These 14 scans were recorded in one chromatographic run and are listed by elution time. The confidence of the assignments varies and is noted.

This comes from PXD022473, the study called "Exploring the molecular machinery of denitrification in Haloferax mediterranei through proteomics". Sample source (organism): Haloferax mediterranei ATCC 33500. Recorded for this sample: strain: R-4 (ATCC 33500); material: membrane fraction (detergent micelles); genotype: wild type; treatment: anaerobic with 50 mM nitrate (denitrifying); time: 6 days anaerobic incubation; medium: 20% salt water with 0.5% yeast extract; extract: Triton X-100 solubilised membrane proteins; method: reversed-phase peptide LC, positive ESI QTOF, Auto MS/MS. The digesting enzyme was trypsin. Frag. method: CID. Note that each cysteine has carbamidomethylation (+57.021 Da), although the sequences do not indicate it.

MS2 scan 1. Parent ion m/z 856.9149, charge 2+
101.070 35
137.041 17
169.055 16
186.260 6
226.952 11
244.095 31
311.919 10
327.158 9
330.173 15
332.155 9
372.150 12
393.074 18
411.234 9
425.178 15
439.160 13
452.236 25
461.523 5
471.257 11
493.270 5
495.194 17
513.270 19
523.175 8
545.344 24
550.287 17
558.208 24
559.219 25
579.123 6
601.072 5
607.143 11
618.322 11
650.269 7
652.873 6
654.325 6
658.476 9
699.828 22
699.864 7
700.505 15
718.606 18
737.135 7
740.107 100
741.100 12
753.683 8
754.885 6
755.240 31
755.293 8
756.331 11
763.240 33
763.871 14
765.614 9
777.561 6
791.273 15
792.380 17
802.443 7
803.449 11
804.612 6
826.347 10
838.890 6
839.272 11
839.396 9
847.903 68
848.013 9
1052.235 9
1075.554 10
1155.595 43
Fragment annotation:
1155.595: y10
763.871: y13++ +QQD
792.380: y14++ +G
558.208: b5
471.257: y4-H2O
847.903: precursor-H2O++
101.070: Q immonium
Peptide: EGQQDPQQAIEEGKR
Confidence: fairly confident
Chemical formula: C69H113N23O28; Mass error: +1.6 ppm

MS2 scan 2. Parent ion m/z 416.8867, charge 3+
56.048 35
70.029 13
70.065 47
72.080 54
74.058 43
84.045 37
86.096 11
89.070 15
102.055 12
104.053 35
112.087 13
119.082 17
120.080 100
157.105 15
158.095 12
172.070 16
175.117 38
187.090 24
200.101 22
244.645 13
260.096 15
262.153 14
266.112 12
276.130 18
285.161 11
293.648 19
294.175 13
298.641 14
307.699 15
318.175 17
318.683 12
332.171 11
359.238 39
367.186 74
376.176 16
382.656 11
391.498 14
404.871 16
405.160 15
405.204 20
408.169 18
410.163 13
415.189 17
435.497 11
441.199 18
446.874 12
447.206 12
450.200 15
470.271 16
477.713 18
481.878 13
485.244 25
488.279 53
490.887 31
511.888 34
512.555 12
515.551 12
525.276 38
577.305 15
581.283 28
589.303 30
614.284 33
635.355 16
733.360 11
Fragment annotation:
175.117: y1 +R
359.238: y3 +AL
488.279: y4 +E
244.645: y4++
635.355: y5 +F
318.175: y5++
525.276: y8++ +REE
589.303: y9++ +Q
200.101: b2 +AQ
485.244: b4 +RE
614.284: b5 +E
158.095: y1-NH3
470.271: y4-H2O
298.641: b5-H2O++
415.189: int(REE)
84.045: E-H2O immonium
86.096: L/I immonium
102.055: E immonium
112.087: R-NH3 immonium
120.080: F immonium
Peptide: AQREEFEALR
Confidence: fairly confident
Chemical formula: C53H85N17O18; Mass error: +9.9 ppm

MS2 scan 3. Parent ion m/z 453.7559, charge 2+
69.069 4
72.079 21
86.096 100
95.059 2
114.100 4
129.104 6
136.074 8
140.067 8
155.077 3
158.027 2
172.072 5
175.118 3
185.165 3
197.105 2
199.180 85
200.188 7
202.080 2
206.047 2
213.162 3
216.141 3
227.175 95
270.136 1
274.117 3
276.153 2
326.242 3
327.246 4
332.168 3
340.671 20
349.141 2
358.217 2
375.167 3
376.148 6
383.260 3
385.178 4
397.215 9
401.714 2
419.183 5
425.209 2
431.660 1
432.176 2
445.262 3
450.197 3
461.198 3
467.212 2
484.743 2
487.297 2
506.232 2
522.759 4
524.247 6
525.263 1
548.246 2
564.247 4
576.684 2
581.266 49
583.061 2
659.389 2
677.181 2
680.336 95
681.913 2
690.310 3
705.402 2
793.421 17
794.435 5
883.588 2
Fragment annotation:
175.118: y1 +R
524.247: y4 +GYE
581.266: y5 +G
680.336: y6 +V
340.671: y6++
793.421: y7 +L
397.215: y7++
227.175: b2 +IL
326.242: b3 +V
383.260: b4 +G
450.197: y3-NH3
506.232: y4-H2O
564.247: y5-NH3
199.180: a2
72.079: V immonium
86.096: L/I immonium
136.074: Y immonium
Peptide: ILVGGYER
Confidence: confident
Chemical formula: C41H67N11O12; Mass error: +0.2 ppm

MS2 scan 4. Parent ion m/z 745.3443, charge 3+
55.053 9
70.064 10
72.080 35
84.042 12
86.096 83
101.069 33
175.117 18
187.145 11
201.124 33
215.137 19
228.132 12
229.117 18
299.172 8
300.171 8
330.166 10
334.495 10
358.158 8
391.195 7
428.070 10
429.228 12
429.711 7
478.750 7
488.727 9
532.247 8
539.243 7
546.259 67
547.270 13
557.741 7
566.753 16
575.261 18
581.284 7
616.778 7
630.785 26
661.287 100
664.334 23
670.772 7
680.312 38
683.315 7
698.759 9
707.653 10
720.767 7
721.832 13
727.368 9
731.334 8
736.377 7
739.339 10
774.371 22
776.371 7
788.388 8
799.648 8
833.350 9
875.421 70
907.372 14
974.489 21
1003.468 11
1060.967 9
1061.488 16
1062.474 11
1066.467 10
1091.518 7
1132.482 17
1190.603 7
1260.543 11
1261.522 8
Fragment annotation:
175.117: y1 +R
546.259: y5
661.287: y6 +D
774.371: y7 +I
875.421: y8 +T
974.489: y9 +V
664.334: y13++
1003.468: y18++
1060.967: y19++ +D
707.653: y19+++
229.117: b2 +ID
358.158: b3 +E
907.372: b7
1132.482: b10 +PGA
566.753: b10++
1260.543: b11 +Q
630.785: b11++
680.312: b12++ +V
478.750: y9-H2O++
557.741: b10-H2O++
721.832: b13-H2O++
201.124: a2
330.166: a3
739.339: precursor-H2O+++
187.145: int(TI-CO)
215.137: int(TI)
228.132: int(QV)
299.172: int(AQV)
532.247: int(DRYP)
70.064: P immonium
72.080: V immonium
86.096: L/I immonium
Peptide: IDEDDRYPGAQVTIDGEQGR
Confidence: fairly confident
Chemical formula: C92H144N28O37; Mass error: -6.1 ppm

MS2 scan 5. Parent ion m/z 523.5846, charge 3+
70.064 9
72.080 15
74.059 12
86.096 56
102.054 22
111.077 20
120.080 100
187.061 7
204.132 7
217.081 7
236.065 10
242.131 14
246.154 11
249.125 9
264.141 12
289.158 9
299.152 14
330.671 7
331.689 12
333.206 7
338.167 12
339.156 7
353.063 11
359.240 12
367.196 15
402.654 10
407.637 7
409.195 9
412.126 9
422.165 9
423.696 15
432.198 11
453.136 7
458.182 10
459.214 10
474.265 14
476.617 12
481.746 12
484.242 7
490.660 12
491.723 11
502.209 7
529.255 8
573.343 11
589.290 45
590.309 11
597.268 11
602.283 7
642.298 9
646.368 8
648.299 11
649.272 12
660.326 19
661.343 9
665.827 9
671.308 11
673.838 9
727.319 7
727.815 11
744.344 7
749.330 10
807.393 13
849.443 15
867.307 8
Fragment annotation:
359.240: y3 +ALR
474.265: y4 +D
589.290: y5 +D
660.326: y6 +A
330.671: y6++
807.393: y7 +F
409.195: y11+++
744.344: b7-H2O
74.059: T immonium
86.096: L/I immonium
102.054: E immonium
120.080: F immonium
Peptide: IETTTSEFADDALR
Confidence: fairly confident
Chemical formula: C66H105N17O27; Mass error: -2.9 ppm

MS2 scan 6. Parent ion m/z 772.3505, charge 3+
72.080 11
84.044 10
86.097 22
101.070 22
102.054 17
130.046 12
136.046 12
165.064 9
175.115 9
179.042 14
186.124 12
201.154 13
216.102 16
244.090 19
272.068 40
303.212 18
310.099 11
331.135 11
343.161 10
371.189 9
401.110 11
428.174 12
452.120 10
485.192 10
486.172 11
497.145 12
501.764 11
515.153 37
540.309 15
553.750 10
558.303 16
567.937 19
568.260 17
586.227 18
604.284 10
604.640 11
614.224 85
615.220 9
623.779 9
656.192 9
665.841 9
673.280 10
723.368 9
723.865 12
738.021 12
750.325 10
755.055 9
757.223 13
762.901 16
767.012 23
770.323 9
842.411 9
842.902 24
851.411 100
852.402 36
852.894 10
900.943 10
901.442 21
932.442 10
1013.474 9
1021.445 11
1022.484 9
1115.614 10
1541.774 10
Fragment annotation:
175.115: y1 +R
303.212: y2 +K
665.841: y11++
1541.774: y13 +PN
851.411: y14++ +C
900.943: y15++ +V
1022.484: y17++ +EN
272.068: b2 +(-17.03)-QC
401.110: b3 +E
515.153: b4 +N
614.224: b5 +V
842.411: y14-H2O++
842.902: y14-NH3++
1013.474: y17-H2O++
497.145: b4-H2O
757.223: b6-NH3
84.044: a1
586.227: a5
244.090: int(EN)
343.161: int(ENV)
428.174: int(PNDT)
72.080: V immonium
86.097: L/I immonium
101.070: Q immonium
102.054: E immonium
901.442: y15++ M+1
Peptide: (-17.03)-QCENVCPNDTIQIVQDDKR
Confidence: fairly confident
Chemical formula: C93H151N29O36S2; Mass error: -0.9 ppm

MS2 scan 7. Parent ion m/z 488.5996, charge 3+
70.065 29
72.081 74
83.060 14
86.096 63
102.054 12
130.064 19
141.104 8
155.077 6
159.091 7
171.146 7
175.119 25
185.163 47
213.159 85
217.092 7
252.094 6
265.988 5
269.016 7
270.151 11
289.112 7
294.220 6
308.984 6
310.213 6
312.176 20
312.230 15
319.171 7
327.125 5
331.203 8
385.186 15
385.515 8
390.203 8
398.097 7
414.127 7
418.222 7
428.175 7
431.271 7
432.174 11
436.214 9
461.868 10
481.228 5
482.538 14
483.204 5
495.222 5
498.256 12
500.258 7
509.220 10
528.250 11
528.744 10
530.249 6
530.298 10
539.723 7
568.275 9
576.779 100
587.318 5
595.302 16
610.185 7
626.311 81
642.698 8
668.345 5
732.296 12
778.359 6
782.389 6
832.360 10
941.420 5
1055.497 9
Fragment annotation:
175.119: y1 +R
312.176: y2 +H
498.256: y3 +W
1055.497: y9
528.250: y9++
576.779: y10++ +P
626.311: y11++ +V
213.159: b2 +IV
312.230: b3 +V
481.228: y3-NH3
294.220: b3-H2O
185.163: a2
428.175: int(PGDGT)
70.065: P immonium
72.081: V immonium
86.096: L/I immonium
159.091: W immonium
Peptide: IVVPGDGTNIWHR
Confidence: confident
Chemical formula: C66H102N20O18; Mass error: +6.1 ppm

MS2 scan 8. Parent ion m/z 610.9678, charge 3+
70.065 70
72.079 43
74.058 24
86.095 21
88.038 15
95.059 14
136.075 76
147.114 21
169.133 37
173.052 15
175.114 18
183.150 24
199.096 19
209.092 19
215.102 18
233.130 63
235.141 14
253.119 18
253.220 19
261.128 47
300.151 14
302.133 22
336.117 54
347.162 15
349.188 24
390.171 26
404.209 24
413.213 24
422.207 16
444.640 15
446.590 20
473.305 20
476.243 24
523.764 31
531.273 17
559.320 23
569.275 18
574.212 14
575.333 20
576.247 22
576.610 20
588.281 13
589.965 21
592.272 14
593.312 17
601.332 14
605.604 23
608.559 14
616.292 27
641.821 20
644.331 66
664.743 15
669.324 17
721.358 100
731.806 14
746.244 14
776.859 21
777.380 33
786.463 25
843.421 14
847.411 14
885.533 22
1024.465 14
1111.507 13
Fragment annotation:
347.162: y3 +GDR
559.320: y5 +VI
413.213: y7++ +EH
616.292: y11++
721.358: y13++ +PL
261.128: b2 +M(+15.99)L
390.171: b3 +E
404.209: y7-H2O++
776.859: y14-H2O++
777.380: y14-NH3++
233.130: a2
70.065: P immonium
72.079: V immonium
86.095: L/I immonium
136.075: Y immonium
Peptide: M(+15.99)LEPLGEGYEHVIGDR
Confidence: fairly confident
Chemical formula: C79H123N21O27S; Mass error: +10.8 ppm

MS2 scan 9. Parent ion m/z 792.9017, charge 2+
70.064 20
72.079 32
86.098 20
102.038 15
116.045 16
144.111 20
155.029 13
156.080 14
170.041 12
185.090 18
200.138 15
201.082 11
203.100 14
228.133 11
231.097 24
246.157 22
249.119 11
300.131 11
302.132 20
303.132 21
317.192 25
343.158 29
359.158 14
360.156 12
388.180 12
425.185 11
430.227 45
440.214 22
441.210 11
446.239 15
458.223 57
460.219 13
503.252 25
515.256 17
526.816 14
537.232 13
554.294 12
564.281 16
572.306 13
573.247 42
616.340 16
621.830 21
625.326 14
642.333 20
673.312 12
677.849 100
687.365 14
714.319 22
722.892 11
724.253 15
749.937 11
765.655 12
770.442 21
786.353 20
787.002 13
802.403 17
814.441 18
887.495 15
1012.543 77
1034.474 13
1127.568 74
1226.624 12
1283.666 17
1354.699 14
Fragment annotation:
246.157: y2 +AR
317.192: y3 +A
446.239: y4 +E
503.252: y5 +G
616.340: y6 +L
687.365: y7 +A
802.403: y8 +D
1012.543: y10 +PL
1127.568: y11 +D
564.281: y11++
1226.624: y12 +V
1283.666: y13 +G
642.333: y13++
1354.699: y14 +A
677.849: y14++
231.097: b2 +TE
302.132: b3 +A
359.158: b4 +G
458.223: b5 +V
573.247: b6 +D
440.214: b5-H2O
203.100: a2
430.227: a5
228.133: int(AGV)
343.158: int(AGVD)
70.064: P immonium
72.079: V immonium
86.098: L/I immonium
Peptide: TEAGVDPLDALGEAAR
Confidence: confident
Chemical formula: C66H109N19O26; Mass error: +6.1 ppm

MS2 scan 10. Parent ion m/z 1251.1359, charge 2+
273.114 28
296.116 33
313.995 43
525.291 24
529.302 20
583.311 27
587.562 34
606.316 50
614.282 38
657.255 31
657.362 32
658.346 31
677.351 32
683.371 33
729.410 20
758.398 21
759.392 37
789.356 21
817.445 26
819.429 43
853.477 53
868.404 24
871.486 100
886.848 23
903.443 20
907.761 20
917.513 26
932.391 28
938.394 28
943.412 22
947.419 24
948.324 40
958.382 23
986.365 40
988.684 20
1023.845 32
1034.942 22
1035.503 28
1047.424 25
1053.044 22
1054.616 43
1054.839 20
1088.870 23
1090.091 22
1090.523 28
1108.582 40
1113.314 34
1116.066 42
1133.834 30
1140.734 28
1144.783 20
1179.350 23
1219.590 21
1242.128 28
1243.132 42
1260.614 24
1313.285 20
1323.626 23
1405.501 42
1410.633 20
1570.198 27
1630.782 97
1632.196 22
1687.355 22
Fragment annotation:
819.429: y8
1090.523: y11 +EAA
1630.782: y17
529.302: b6
758.398: b9 +SAA
871.486: b10 +L
853.477: b10-H2O
1242.128: precursor-H2O++
Peptide: GLTLSGSAALPSDAAVEAAEGTATVNK
Confidence: tentative

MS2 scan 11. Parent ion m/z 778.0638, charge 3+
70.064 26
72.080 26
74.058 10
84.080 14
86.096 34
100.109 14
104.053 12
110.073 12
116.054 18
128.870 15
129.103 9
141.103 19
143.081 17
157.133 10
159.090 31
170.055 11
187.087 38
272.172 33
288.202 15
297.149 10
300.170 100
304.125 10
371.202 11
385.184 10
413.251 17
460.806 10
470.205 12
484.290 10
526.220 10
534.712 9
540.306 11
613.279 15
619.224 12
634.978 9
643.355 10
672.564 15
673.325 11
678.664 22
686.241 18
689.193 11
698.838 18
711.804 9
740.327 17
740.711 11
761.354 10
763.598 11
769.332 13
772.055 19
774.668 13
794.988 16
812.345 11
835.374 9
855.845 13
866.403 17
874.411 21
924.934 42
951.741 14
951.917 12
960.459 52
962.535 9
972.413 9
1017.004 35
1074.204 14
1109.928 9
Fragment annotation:
874.411: y16++
924.934: y17++ +T
960.459: y18++ +A
1017.004: y19++ +L
300.170: b2 +LW
413.251: b3 +L
484.290: b4 +A
129.103: y1-H2O
272.172: a2
772.055: precursor-H2O+++
84.080: K-NH3 immonium
86.096: L/I immonium
159.090: W immonium
Peptide: LWLATQADNDEIDSLSDLKGK
Confidence: tentative

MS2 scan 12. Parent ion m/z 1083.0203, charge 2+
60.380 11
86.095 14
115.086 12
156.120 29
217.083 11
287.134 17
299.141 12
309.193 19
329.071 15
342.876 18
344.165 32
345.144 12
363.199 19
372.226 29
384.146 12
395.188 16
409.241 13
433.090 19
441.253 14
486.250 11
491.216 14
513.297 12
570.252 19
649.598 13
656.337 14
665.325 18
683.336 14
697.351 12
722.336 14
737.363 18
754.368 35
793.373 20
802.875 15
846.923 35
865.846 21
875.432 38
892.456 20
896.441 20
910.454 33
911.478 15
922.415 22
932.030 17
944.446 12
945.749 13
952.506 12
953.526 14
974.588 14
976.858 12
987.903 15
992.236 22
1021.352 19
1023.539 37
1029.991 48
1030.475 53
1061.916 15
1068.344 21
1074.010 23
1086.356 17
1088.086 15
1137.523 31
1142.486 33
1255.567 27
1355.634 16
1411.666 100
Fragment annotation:
363.199: y3 +TSR
922.415: y8
1142.486: y10 +GY
1255.567: y11 +L
1411.666: y13 +GV
846.923: y16++ +PLA
875.432: y17++ +G
570.252: b7
683.336: b8 +L
754.368: b9 +A
910.454: b11 +GV
1023.539: b12 +L
665.325: b8-H2O
793.373: b10-H2O
892.456: b11-H2O
115.086: a2
1074.010: precursor-H2O++
86.095: L/I immonium
Peptide: AAADSGPLAGVLGYTDDEVTSR
Confidence: fairly confident
Chemical formula: C91H145N25O36; Mass error: -1.1 ppm

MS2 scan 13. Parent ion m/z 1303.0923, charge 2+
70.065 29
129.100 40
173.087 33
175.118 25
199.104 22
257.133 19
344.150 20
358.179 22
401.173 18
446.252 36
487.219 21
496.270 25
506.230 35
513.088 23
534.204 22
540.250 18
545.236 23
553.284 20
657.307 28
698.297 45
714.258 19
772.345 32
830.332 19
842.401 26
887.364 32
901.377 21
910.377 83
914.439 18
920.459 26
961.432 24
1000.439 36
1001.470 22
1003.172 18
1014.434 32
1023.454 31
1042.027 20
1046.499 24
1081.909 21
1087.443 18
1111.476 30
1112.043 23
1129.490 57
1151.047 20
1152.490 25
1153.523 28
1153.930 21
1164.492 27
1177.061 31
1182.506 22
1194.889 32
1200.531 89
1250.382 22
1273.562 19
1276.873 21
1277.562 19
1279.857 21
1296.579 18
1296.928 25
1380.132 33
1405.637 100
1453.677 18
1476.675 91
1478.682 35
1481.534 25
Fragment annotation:
698.297: y6
910.377: y8 +PD
1023.454: y9 +L
1152.490: y10 +E
1405.637: y13 +PGV
1476.675: y14 +A
1153.523: y21++
657.307: b6
772.345: b7 +D
887.364: b8 +D
1000.439: b9 +L
1129.490: b10 +E
1200.531: b11 +A
1453.677: b14 +PGV
129.100: y1-H2O
1111.476: b10-H2O
1182.506: b11-H2O
70.065: P immonium
Peptide: DLADELDDLEAPGVELPDEYDGSK
Confidence: fairly confident
Chemical formula: C111H169N25O47; Mass error: +3.8 ppm

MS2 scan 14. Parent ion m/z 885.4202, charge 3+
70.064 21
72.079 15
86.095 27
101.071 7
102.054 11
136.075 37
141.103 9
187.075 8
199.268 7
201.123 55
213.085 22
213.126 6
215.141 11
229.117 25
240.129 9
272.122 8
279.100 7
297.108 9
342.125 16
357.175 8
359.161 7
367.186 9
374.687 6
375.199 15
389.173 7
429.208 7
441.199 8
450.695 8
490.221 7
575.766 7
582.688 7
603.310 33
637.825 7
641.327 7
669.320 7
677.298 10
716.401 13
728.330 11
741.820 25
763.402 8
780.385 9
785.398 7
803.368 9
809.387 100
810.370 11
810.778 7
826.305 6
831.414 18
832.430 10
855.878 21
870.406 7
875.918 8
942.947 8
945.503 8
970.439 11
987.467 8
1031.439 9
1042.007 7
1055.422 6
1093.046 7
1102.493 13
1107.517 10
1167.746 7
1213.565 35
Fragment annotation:
375.199: y3 +EAR
490.221: y4 +D
603.310: y5 +I
716.401: y6 +I
831.414: y7 +D
942.947: y16++
1107.517: y19++ +EVT
1213.565: y21++ +PD
229.117: b2 +DL
441.199: b4 +PD
669.320: b6 +EV
855.878: b15++
201.123: a2
213.085: int(PD)
70.064: P immonium
72.079: V immonium
86.095: L/I immonium
102.054: E immonium
136.075: Y immonium
Peptide: DLPDEVTPHYDLGEELDIIDEAR
Confidence: fairly confident
Chemical formula: C115H176N28O44; Mass error: -0.3 ppm